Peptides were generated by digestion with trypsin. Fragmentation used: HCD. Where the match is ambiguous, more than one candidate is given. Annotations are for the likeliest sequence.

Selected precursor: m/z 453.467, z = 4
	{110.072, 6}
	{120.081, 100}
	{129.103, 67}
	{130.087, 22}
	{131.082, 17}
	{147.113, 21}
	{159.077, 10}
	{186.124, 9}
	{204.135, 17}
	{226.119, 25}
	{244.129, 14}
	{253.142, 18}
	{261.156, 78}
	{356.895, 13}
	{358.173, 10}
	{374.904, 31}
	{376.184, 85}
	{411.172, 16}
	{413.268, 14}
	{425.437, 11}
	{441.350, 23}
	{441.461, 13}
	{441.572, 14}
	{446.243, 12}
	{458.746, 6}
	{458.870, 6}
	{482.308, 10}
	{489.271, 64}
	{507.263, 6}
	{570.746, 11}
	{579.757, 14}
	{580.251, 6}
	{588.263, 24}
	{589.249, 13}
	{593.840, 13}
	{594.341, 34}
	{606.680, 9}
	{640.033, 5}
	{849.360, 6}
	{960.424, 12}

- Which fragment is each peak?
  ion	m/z
y1	147.113
y2	204.135
y3	261.156
y3^2	131.082
y4	376.184
y5	489.271
b2	244.129
b5	589.249
b8	960.424
b10^2	588.263
y1-18	129.103
y1-17	130.087
y2-18	186.124
y4-18	358.173
b2-18	226.119
b10-17^2	579.757
immonium F	120.081

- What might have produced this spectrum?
  DKTEDENKQSFLDGGK
Probability: 0.99

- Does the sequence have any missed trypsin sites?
  2 in total, after K2 and K8.

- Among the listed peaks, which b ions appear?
  b2, b5, b8 and b10.

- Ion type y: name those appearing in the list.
  y1, y2, y3, y4 and y5.